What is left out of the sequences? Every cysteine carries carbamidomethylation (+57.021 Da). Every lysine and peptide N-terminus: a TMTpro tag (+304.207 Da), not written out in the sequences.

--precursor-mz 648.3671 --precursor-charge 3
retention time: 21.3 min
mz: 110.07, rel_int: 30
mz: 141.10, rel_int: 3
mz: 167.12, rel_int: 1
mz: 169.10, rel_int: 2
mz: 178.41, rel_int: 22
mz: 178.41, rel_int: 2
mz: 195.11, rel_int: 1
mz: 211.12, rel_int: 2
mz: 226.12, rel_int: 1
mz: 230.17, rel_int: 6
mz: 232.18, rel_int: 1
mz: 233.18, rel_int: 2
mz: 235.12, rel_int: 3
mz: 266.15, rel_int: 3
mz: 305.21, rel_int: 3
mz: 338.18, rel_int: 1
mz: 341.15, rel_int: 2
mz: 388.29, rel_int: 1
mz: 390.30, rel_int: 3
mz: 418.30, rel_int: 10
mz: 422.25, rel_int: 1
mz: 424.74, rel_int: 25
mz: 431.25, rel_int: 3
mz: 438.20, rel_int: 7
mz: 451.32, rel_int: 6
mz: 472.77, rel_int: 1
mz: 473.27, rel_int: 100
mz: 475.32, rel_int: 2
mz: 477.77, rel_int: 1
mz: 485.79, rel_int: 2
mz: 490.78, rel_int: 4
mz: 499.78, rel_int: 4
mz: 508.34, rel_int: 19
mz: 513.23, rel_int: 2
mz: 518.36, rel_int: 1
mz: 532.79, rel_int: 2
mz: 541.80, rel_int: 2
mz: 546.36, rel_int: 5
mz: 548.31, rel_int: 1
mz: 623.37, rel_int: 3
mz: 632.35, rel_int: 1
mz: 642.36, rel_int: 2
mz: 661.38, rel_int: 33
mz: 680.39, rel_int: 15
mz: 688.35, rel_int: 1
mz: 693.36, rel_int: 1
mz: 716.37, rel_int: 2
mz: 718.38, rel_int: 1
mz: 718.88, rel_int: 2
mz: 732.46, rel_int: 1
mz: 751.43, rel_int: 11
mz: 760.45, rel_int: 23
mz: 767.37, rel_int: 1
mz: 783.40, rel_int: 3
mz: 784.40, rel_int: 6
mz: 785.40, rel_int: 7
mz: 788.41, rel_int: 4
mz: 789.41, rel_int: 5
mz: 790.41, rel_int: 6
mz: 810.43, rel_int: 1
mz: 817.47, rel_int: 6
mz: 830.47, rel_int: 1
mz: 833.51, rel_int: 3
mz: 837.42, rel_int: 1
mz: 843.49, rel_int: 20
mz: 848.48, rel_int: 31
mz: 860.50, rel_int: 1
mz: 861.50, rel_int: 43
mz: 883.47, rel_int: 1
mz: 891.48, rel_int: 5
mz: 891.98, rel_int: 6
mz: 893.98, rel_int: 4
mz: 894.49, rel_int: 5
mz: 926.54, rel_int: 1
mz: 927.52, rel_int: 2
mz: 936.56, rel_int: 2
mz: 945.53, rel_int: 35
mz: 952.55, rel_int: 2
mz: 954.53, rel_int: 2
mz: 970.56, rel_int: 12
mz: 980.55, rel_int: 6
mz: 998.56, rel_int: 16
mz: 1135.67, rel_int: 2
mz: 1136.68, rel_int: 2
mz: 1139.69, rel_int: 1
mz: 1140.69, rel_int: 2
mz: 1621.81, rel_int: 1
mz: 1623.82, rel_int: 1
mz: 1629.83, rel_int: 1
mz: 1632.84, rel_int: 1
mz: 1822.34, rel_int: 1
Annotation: 451.32: y1, 508.34: y2, 623.37: y3, 680.39: y4, 751.43: y5, 848.48: y6, 424.74: y6(2+), 945.53: y7, 473.27: y7(2+), 541.80: y8(2+), 418.30: b1, 475.32: b2, 546.36: b3, 661.38: b4, 760.45: b5, 861.50: b6, 998.56: b7, 499.78: b7(2+), 548.31: b8(2+), 632.35: b10(2+), 718.38: b12(2+), 830.47: y6-18, 927.52: y7-18, 532.79: y8-18(2+), 843.49: b6-18, 980.55: b7-18, 490.78: b7-18(2+), 390.30: a1, 518.36: a3, 732.46: a5, 833.51: a6, 970.56: a7, 642.36: parent-18(3+), 141.10: int. PA-28, 167.12: int. PP-28, 169.10: int. PA, 195.11: int. PP, 226.12: int. PAG, 235.12: int. HP, 266.15: int. PPA, 338.18: int. VTH, 341.15: int. PAGD, 438.20: int. PPAGD, 110.07: immonium H, 305.21: whole tag
Interpretation: LGADVTHPPAGDGK - very high, 99%
Modifications: only the fixed ones
Calculated mass: 1942.0769 Da
Matched intensity: 79%
Termini: one end was not made by the enzyme

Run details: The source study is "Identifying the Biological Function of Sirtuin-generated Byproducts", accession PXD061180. The sample analysed here came from Homo sapiens. Conditions of this sample: strain: HCT116; material: cell lysate; extract: soluble fraction after 48-58 °C heat gradient; multiplexed treatments: water control, O-acetyl-ADP-ribose, ADP-ribose, nicotinamide, NAD, AMP (1 mM each). Proteolytic enzyme: trypsin. Peptides were fragmented with HCD and the spectra were recorded on Orbitrap Fusion Lumos.